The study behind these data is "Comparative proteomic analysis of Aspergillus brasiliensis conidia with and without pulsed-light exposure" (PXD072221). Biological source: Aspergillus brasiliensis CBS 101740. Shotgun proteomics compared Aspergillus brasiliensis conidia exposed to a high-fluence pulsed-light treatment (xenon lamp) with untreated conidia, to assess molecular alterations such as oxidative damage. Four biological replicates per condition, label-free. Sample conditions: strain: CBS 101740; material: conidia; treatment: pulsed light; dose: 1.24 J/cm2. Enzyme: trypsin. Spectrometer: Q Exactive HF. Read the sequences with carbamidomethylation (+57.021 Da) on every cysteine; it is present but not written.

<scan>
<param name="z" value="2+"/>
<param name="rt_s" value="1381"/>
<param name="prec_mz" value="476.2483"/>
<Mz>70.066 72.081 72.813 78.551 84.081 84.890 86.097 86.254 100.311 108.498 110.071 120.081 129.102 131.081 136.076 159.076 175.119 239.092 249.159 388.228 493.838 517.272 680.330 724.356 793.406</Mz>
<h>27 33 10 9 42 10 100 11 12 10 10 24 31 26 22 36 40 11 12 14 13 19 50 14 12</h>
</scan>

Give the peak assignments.
175.119 -> y_1 +R, 388.228 -> y_3 +NV, 517.272 -> y_4 +E, 680.330 -> y_5 +Y, 793.406 -> y_6 +L, 159.076 -> b_2 +SA, 131.081 -> a_2, 72.081 -> V immonium, 86.097 -> L/I immonium, 136.076 -> Y immonium

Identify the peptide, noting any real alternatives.
SALYENVR
Assignment confidence: 99%

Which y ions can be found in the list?
y1, y3, y4, y5 and y6.